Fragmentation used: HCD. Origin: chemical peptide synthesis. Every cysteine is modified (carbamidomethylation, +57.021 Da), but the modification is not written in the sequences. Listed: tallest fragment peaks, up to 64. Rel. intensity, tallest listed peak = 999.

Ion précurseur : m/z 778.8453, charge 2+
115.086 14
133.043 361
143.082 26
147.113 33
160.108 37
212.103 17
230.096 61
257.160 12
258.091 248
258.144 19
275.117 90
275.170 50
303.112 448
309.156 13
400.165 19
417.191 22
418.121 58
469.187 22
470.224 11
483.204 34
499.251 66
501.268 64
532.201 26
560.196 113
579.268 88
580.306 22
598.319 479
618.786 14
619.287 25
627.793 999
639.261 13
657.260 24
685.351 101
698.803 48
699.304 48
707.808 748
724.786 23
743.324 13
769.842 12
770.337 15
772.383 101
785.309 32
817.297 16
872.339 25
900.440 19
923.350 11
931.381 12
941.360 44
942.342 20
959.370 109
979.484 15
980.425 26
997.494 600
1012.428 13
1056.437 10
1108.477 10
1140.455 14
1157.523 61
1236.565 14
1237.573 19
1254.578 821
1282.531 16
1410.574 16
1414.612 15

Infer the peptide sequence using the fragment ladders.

The precursor has m/z 778.8453 and charge 2+, which gives a neutral mass of 1555.676 Da.

Take water plus a proton (19.018) as the start and read the y series from the C-terminus:
y1 147.113: +128.095 = K
y2 275.170: +128.057 = Q
y4 501.268: +226.098 = possibly E + P (order not shown)
y5 598.319: +97.051 = P
y6 685.351: +87.032 = S
y7 772.383: +87.032 = S
y8 900.440: +128.057 = Q
y9 997.494: +97.054 = P
y10 1157.523: +160.029 = C(+57.02)
y11 1254.578: +97.055 = P
y12 1414.612: +160.034 = C(+57.02)
From the last y ion up to MH+: 142.07 = tentatively A + A

Starting from a proton (1.007), the b series reads from the N-terminus:
b2 143.082: +142.075 = tentatively A + A
b3 303.112: +160.030 = C(+57.02)
b4 400.165: +97.053 = P
b5 560.196: +160.031 = C(+57.02)
b7 785.309: +225.113 = possibly P + Q (order not shown)
b8 872.339: +87.030 = S
b9 959.370: +87.031 = S
b 1410.574: +451.204 = unidentified residues
Difference between MH+ less water and the last b ion: 128.10 = K

That gives [gap 142.075]CPCPQSSP[gap 226.098]QK; these steps do not settle the rest.

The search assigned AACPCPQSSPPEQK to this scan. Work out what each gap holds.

Gap 142.075 -> AA (142.074)
Gap 226.098 -> PE (226.095)
Peptide mass: 1555.676 Da (calculated).

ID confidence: 99%
Annotated peaks: 147.113 -> y1+, 275.170 -> y2+, 501.268 -> y4+, 598.319 -> y5+, 685.351 -> y6+, 772.383 -> y7+, 900.440 -> y8+, 997.494 -> y9+, 499.251 -> y9++, 1157.523 -> y10+, 579.268 -> y10++, 1254.578 -> y11+, 627.793 -> y11++, 1414.612 -> y12+, 707.808 -> y12++, 743.324 -> y13++, 143.082 -> b2+, 303.112 -> b3+, 400.165 -> b4+, 560.196 -> b5+, 785.309 -> b7+, 872.339 -> b8+, 959.370 -> b9+, 1410.574 -> b13+, 257.160 -> y2-H2O+, 258.144 -> y2-NH3+, 580.306 -> y5-H2O+, 979.484 -> y9-H2O+, 1236.565 -> y11-H2O+, 618.786 -> y11-H2O++, 698.803 -> y12-H2O++, 941.360 -> b9-H2O+, 942.342 -> b9-NH3+, 115.086 -> a2+, 275.117 -> a3+, 532.201 -> a5+, 931.381 -> a9+, 769.842 -> parent-H2O++, 770.337 -> parent-NH3++, 230.096 -> int(CP-CO), 258.091 -> int(CP), 418.121 -> int(CPC), 483.204 -> int(PCPQ), 133.043 -> imm C(cam), 699.304 -> y12-H2O++ M+1, 1237.573 -> y11-H2O+ M+1